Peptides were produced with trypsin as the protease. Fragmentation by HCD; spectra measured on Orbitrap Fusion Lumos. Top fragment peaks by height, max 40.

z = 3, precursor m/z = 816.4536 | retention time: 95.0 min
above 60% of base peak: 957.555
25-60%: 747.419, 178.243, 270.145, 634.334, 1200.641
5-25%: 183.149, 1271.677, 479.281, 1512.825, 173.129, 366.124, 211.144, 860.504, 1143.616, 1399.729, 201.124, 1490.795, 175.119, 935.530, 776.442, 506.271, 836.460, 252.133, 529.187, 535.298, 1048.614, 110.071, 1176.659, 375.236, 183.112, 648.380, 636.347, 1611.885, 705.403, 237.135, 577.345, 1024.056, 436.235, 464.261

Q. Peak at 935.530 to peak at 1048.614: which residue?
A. With a residue mass of 113.084, leucine or isoleucine (L/I) matches the gap of 113.084.

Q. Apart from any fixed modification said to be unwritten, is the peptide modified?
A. No modification to report.

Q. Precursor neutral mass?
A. Take the m/z, subtract 1.00728, multiply what remains by 3, and you get 2446.339 Da.

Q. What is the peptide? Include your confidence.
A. LSSIAAGVHVLQAGGEPIIQMTVR
Confidence in the match: 99%
Not ruled out: none found

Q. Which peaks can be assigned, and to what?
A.
957.555 → y(8)
747.419 → y(6)
270.145 → b(3)-H2O
634.334 → y(5)
1200.641 → y(11)
183.149 → PI-CO internal
1271.677 → y(12)
479.281 → y(8)++
1512.825 → y(14)
173.129 → a(2)
211.144 → PI internal
860.504 → y(7)
1143.616 → y(10)
1399.729 → y(13)
201.124 → b(2)
1490.795 → b(16)
175.119 → y(1)
935.530 → b(10)
506.271 → y(4)
836.460 → b(9)
1048.614 → b(11)
110.071 → Imm-H
1176.659 → b(12)
375.236 → y(3)
183.112 → b(2)-H2O
636.347 → y(12)++
1611.885 → y(15)
237.135 → VH internal
1024.056 → y(20)++

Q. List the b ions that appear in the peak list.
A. b2, b9, b10, b11, b12 and b16.

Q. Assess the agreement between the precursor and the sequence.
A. The deviation from the calculated m/z of 816.4528 is +1.0 ppm.

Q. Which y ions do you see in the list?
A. y1, y3, y4, y5, y6, y7, y8, y10, y11, y12, y13, y14, y15 and y20.

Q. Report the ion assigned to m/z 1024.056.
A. m/z 1024.056 is labelled y(20)++, which refers to the last 20 residues (AAGVHVLQAGGEPIIQMTVR), charge 2+.